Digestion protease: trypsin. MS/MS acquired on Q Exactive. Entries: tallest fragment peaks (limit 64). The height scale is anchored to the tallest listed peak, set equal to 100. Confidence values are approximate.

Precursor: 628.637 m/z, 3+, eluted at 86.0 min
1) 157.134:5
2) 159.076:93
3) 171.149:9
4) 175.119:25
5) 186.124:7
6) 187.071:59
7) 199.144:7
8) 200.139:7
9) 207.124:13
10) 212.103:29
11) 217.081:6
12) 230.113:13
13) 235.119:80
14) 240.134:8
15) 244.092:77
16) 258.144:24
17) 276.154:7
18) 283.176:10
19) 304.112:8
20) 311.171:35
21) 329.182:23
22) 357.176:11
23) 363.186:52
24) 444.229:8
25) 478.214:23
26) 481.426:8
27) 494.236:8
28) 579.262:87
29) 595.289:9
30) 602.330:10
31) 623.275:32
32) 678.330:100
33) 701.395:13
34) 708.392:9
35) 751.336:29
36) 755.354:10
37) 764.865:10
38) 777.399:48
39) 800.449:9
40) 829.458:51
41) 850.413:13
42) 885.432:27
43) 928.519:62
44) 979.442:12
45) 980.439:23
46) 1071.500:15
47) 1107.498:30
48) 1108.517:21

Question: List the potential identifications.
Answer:
1. DAGLPHTSAEQVVTDSEK (99%)

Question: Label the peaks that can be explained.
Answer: 678.33 (y6); 159.08 (a2); 579.26 (y5); 235.12 (internal PH); 244.09 (b3); 187.07 (b2); 363.19 (y3); 777.40 (y7); 623.28 (internal PHTSAE); 1107.50 (b11); 258.14 (y2-H2O); 329.18 (a4); 478.21 (y4); 850.41 (b9); 207.12 (internal PH-CO); 979.44 (b10); 357.18 (b4); 755.35 (y14-H2O^2+); 171.15 (internal VV-CO); 494.24 (internal PHTSA); 444.23 (y8-H2O^2+); 304.11 (internal TDS); 276.15 (y2); 199.14 (internal VV); 217.08 (internal TD)

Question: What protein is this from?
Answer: Translation initiation factor IF-2 (infB, Q9HV55), residues 26 to 43.

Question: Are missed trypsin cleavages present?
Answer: Missed cleavages: none.

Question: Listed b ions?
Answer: b2, b3, b4, b9, b10 and b11.